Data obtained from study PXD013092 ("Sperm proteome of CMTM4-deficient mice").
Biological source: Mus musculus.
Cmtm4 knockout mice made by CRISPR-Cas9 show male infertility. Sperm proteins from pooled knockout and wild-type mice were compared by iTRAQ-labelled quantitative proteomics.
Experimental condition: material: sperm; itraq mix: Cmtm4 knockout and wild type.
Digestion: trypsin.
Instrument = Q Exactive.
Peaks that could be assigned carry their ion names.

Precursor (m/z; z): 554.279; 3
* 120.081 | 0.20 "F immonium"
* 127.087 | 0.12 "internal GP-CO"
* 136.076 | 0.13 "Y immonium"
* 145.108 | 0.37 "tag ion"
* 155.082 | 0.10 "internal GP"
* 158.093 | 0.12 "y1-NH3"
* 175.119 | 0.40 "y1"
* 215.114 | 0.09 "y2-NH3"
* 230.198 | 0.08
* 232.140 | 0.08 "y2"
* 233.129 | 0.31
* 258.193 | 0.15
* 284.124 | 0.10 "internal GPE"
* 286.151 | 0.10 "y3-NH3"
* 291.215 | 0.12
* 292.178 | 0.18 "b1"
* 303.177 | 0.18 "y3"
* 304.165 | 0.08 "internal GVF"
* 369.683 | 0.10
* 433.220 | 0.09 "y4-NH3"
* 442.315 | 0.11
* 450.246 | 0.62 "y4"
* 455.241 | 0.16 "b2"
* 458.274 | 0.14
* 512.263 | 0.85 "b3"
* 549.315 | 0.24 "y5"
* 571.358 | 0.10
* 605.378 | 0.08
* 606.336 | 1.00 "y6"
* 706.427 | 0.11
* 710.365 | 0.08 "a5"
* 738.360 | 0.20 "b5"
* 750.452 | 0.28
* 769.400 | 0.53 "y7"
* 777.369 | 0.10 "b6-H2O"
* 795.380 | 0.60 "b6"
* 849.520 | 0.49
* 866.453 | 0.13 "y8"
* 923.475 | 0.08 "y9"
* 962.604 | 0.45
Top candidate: (itraq4)-FYGPEGPYGVFAGR (confidence 99%)
Modified residues: an iTRAQ 4-plex tag on the N-terminus; Matched intensity: 73%; Bonds covered: 12 of 13; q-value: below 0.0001; From protein: Membrane-associated progesterone receptor component 1 (Pgrmc1, O55022); Protein positions: 106-119; Protein's organism: Mus musculus; Observed mass: 1659.815 Da; Residues the ladder does not order: P4-E5